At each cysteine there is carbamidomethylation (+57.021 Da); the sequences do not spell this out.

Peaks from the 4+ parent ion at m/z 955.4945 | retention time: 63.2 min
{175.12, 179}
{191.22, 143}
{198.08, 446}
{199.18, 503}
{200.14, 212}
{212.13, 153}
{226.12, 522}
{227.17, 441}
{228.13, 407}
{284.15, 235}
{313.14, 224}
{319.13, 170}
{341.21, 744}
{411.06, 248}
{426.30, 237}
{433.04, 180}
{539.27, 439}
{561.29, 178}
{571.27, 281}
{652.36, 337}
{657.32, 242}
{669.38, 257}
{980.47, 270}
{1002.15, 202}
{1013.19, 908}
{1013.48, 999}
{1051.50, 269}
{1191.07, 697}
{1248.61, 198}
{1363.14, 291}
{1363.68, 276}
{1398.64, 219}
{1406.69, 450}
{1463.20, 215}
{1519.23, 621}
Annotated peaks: y1 +R 175.12; y4 +HMQ 571.27; y19++ 1191.07; y23++ 1363.14; y24++ +S 1406.69; y26++ +PQ 1519.23; b2 +LL 227.17; b3 +N 341.21; b7 669.38; b7-NH3 652.36; a2 199.18; internal-PQS 313.14
Match: LLNLGSALPQSSGSLPTSHHQQLLQQQQQQHMQR [toss-up]
Neutral mass: 3817.949 Da

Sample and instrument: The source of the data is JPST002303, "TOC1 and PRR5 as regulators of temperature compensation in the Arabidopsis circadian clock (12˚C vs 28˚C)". Source species: Arabidopsis thaliana. Proteins were cut into peptides with trypsin. The instrument in this experiment was Orbitrap Exploris 480; ions were fragmented by HCD.